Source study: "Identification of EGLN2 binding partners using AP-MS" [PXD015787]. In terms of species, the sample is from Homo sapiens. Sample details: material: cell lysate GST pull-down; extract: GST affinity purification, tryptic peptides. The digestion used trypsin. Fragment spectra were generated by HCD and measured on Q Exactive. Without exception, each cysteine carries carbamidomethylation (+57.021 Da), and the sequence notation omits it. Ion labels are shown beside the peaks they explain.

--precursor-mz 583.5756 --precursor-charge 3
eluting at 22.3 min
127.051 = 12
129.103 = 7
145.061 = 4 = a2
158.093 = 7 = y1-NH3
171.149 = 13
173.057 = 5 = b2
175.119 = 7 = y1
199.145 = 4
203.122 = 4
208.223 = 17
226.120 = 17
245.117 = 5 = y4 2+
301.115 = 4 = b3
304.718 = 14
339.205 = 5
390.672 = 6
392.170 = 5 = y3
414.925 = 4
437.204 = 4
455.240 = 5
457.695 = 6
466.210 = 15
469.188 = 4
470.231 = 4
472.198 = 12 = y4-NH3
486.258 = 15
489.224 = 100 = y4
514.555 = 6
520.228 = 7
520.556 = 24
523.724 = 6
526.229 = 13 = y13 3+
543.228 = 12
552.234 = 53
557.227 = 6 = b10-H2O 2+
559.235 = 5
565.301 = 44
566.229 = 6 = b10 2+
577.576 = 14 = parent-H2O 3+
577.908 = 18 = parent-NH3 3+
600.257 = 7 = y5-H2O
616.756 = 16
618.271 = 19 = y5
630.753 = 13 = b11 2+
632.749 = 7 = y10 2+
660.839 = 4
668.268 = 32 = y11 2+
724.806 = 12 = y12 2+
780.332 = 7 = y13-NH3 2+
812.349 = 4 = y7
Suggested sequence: GDQIAWVEGHEPGCR + a calcium ion in place of two protons (+37.947 Da) (site open)
Probability correct: 0.90
From protein: Prolyl hydroxylase EGLN2 (EGLN2, Q96KS0)
Residues: 237-251